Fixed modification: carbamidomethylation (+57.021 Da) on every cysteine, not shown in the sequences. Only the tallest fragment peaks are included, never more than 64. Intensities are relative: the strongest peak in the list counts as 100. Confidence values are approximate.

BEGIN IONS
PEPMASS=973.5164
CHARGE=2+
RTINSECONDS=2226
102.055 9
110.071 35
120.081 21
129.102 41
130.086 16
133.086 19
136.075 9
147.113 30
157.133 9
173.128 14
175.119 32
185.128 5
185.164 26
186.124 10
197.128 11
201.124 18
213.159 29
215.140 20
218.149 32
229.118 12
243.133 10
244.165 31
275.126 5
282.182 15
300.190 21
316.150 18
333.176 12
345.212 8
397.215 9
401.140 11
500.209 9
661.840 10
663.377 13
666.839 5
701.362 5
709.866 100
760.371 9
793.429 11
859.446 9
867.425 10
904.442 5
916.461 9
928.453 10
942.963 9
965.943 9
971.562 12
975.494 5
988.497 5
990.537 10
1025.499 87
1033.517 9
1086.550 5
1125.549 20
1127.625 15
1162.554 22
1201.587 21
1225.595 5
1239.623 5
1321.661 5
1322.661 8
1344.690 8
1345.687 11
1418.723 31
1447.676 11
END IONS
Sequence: VLSIDPPVHEVEQGIDAK, probability 0.99
Modifications: none
Calculated monoisotopic mass: 1945.0157 Da
Error: +1.3 ppm
Explained intensity: 48%
Cleavages seen: 10 of 17
Observed mass: 1945.018 Da
Identified fragments:
mz,ion
102.055,imm E
110.071,imm H
129.102,y1-18
130.086,y1-17
147.113,y1
185.164,a2
197.128,PV internal
201.124,y2-17
213.159,b2
218.149,y2
229.118,ID internal
282.182,b3-18
300.190,b3
316.150,y3-17
333.176,y3
709.866,y13^2
859.446,y8
867.425,y16^2
988.497,y9
1125.549,y10
1321.661,y12
1418.723,y13

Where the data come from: Sample source (organism): Homo sapiens. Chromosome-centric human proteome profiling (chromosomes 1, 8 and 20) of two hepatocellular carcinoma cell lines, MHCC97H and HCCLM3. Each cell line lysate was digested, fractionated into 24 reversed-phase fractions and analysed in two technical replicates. Sample details: run type: fraction series; strain: MHCC97H; material: cells; health: hepatocellular carcinoma; method: Q Exactive, data-dependent LC-MS/MS. Peptide fragmentation: HCD.